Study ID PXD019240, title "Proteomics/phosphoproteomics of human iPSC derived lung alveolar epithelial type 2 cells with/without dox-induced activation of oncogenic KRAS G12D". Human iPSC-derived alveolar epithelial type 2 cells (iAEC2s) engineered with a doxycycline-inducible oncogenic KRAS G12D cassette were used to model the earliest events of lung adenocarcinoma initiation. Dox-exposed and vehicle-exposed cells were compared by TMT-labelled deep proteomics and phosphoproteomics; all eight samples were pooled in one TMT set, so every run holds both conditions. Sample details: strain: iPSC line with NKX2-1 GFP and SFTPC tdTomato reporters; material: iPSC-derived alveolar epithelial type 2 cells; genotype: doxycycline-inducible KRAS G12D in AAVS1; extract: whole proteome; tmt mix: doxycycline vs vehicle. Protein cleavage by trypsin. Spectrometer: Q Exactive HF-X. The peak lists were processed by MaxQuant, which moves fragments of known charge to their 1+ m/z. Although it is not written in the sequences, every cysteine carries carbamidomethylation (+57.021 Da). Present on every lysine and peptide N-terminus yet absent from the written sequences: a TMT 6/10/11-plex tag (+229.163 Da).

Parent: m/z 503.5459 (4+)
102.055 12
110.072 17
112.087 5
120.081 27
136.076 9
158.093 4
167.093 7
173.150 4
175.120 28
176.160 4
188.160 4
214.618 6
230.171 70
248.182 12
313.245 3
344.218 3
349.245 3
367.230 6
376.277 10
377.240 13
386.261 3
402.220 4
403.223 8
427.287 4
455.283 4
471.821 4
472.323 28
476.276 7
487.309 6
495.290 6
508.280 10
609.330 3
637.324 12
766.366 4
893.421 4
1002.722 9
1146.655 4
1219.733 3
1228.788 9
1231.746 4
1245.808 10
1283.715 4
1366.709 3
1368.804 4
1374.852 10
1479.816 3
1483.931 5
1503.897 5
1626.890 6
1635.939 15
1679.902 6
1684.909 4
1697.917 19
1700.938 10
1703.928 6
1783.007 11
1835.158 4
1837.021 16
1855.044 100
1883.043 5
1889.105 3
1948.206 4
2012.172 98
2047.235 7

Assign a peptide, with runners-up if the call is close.
- FMEENEKLKR (99%)

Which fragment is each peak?
175.120 (y1+ +R) | 1002.722 (y4+ +KLK) | 1245.808 (y6+ +NE) | 1374.852 (y7+ +E) | 1503.897 (y8+ +E) | 377.240 (b1+ +F) | 508.280 (b2+ +M) | 637.324 (b3+ +E) | 766.366 (b4+ +E) | 1366.709 (b7+ +NEK) | 158.093 (y1-NH3+) | 1228.788 (y6-NH3+) | 349.245 (a1+) | 609.330 (a3+) | 102.055 (immonium E) | 112.087 (immonium R-NH3) | 120.081 (immonium F) | 230.171 (intact tag)